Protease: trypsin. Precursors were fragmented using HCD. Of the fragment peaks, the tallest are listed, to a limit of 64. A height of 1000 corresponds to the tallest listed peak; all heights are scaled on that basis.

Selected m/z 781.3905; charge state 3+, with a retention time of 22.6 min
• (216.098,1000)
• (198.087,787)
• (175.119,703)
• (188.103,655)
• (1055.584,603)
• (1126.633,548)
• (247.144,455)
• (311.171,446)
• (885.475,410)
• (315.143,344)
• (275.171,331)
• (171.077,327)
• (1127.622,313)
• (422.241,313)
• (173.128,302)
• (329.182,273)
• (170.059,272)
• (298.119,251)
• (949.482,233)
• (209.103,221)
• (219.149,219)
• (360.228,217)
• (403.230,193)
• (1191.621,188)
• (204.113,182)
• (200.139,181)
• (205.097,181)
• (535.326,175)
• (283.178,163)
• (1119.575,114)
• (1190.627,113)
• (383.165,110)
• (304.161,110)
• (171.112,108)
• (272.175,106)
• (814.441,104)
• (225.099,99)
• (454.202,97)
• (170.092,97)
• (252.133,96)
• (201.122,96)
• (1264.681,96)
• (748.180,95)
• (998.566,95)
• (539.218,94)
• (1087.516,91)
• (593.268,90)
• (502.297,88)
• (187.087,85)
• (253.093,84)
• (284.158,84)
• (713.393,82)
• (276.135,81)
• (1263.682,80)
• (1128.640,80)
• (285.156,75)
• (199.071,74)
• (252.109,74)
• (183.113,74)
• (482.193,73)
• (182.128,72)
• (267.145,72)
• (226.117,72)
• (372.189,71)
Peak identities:
175.119	y1
304.161	y2
403.230	y3
502.297	y4
949.482	y8
1119.575	y10
1190.627	y11
216.098	b2
329.182	b3
713.393	y6-CH4SO
814.441	y7-CH4SO
885.475	y8-CH4SO
998.566	y9-CH4SO
1055.584	y10-CH4SO
1263.682	y12-CH4SO
198.087	b2-H2O
199.071	b2-NH3
311.171	b3-H2O
188.103	a2
285.156	internal QVG
1264.681	y12-CH4SO 13C
Hits:
1. NTLWQVGTDHAGIATQM(ox)VVER [0.90]
Mods: oxidation on M17; Theoretical neutral mass: 2341.1485 Da; Precursor error: +0.5 ppm; Bonds covered: 9 of 20; Observed mass: 2341.150 Da